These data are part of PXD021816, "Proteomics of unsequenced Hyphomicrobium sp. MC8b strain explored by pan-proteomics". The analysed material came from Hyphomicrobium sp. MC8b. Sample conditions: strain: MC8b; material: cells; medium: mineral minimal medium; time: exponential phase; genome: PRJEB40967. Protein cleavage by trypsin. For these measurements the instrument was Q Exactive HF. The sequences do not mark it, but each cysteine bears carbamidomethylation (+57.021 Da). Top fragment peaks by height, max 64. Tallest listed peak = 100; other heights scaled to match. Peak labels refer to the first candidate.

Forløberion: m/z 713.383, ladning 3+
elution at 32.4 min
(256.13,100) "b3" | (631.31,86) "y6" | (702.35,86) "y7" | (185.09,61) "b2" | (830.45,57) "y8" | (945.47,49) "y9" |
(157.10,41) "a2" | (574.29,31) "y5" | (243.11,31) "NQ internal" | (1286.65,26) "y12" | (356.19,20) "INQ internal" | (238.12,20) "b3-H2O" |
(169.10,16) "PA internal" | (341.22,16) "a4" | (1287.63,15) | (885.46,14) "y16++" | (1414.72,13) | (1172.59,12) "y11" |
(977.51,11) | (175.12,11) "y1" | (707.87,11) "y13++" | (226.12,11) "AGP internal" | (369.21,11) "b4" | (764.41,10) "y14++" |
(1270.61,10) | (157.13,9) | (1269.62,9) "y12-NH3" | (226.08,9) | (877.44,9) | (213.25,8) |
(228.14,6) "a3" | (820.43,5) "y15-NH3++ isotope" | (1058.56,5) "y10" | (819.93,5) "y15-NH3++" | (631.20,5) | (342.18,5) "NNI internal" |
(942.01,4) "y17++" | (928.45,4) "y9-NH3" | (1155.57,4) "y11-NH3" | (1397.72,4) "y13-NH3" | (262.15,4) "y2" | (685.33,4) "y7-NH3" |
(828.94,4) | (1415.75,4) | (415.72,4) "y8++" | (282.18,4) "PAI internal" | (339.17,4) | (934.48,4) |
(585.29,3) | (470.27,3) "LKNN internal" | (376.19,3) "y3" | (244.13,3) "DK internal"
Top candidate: SPAINQLKNNIDKAGPTNSR
Confidence: 99%
Molecular formula: C89H152N30O31 | Matched intensity: 88% | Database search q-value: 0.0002 | Neutral mass: 2137.127 Da | Stretches of unproven order: S1-P2, N5-Q6, P16-T17